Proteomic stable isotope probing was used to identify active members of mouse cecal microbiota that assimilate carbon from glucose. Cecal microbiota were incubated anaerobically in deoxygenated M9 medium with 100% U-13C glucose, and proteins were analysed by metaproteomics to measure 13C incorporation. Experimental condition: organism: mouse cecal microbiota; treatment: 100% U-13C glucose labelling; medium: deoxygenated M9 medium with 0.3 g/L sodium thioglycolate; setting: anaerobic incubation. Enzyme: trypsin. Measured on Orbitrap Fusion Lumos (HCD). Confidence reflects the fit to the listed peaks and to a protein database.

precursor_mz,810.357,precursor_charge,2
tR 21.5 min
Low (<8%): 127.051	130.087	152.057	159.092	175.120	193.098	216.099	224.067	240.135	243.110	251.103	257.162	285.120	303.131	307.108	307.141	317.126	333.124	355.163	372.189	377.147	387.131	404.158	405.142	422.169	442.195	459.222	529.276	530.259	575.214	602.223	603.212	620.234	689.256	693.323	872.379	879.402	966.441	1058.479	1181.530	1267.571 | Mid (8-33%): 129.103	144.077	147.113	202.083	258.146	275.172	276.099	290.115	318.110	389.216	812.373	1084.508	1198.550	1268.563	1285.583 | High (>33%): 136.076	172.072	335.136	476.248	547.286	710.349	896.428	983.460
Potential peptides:
1) NGYSNTSWYASNQK: confident
Modified residues: none
Calculated monoisotopic mass: 1618.7012 Da
Backbone bonds with an ion: 12 of 13
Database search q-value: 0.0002
Neutral mass: 1618.699 Da
Order not shown by the fragments: N1-G2
Peak identities: 136.076 is Y immonium, 335.136 is b3, 547.286 is y5, 710.349 is y6, 172.072 is b2, 476.248 is y4, 983.460 is y8, 896.428 is y7, 1285.583 is y11, 144.077 is a2, 389.216 is y3, 1084.508 is y9, 318.110 is b3-NH3, 1198.550 is y10, 202.083 is SN internal, 258.146 is y2-NH3, 129.103 is y1-H2O, 1268.563 is y11-NH3, 275.172 is y2, 147.113 is y1, 372.189 is y3-NH3, 404.158 is b4-H2O, 317.126 is b3-H2O, 620.234 is b6-NH3, 422.169 is b4, 303.131 is SNT internal, 257.162 is y2-H2O, 405.142 is b4-NH3, 216.099 is NT internal, 693.323 is y6-NH3, 251.103 is YS internal, 459.222 is y4-NH3, 1181.530 is y10-NH3, 130.087 is y1-NH3, 285.120 is SNT-H2O internal, 530.259 is y5-NH3, 243.110 is NQ internal, 159.092 is W immonium, 1267.571 is y11-H2O, 307.141 is a3, 879.402 is y7-NH3, 529.276 is y5-H2O, 966.441 is y8-NH3